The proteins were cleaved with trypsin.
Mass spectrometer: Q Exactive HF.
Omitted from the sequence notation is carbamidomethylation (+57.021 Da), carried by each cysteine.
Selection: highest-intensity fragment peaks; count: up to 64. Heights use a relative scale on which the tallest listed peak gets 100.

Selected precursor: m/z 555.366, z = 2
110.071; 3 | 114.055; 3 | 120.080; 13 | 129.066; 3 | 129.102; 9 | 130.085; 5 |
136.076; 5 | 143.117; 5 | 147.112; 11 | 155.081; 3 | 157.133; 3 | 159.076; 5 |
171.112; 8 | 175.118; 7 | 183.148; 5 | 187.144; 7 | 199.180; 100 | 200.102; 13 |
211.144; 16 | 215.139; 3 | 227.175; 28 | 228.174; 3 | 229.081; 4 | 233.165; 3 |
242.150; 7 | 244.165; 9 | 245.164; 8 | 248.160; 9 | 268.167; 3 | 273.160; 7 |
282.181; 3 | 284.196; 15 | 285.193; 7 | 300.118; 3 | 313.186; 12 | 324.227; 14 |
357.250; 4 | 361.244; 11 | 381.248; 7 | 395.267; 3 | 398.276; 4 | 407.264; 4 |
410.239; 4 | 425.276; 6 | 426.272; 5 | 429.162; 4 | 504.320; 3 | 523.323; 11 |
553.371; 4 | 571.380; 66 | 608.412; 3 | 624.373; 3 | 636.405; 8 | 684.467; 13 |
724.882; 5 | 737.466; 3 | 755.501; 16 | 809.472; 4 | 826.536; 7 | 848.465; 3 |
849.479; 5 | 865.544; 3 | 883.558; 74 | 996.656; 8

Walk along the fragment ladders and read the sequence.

The precursor m/z of 555.366 at charge 2+ translates to a neutral mass of 1108.717 Da.

y series, C-terminal residue first, counted from water plus a proton (19.018):
y1 147.112: +128.094 = K
y2 248.160: +101.048 = T
y3 361.244: +113.084 = L/I
y5 571.380: +210.136 = a gap, perhaps L/I + P
y6 684.467: +113.087 = L/I
y7 755.501: +71.034 = A
y8 826.536: +71.035 = A
y9 883.558: +57.022 = G
Gap from the last y ion to MH+: 226.17 = maybe L/I + L/I

For the b series, read from the N-terminus and start from a proton (1.007):
b2 227.175: +226.168 = maybe L/I + L/I
b3 284.196: +57.021 = G
b5 426.272: +142.076 = maybe A + A
b7 636.405: +210.133 = a gap, perhaps L/I + P

b 636.405 plus y 571.380 differs from the neutral mass plus two protons by 97.05 = P
b 636.405 plus y 361.244 differs from the neutral mass plus two protons by 113.08 = L/I

From these steps alone: <gap 226.168>GAALPLLTK. I and L are not distinguished.

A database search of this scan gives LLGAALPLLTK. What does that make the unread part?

226.168 Da is LL, whose residues add up to 226.168.
The peptide's calculated mass is 1108.722 Da.

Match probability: 90%
Peak labels:
  147.112 y_1
  248.160 y_2
  361.244 y_3
  571.380 y_5
  684.467 y_6
  755.501 y_7
  826.536 y_8
  883.558 y_9
  227.175 b_2
  284.196 b_3
  426.272 b_5
  636.405 b_7
  129.102 y_1-18
  130.085 y_1-17
  553.371 y_5-18
  865.544 y_9-18
  199.180 a_2
  398.276 a_5
  608.412 a_7
  129.066 internal GA
  143.117 internal LG-28
  171.112 internal LG
  183.148 internal LP-28
  187.144 internal LT-28
  200.102 internal GAA
  211.144 internal LP
  215.139 internal LT
  242.150 internal LGA
  282.181 internal ALP
  313.186 internal LGAA
  324.227 internal LPL
  395.267 internal ALPL
  425.276 internal PLLT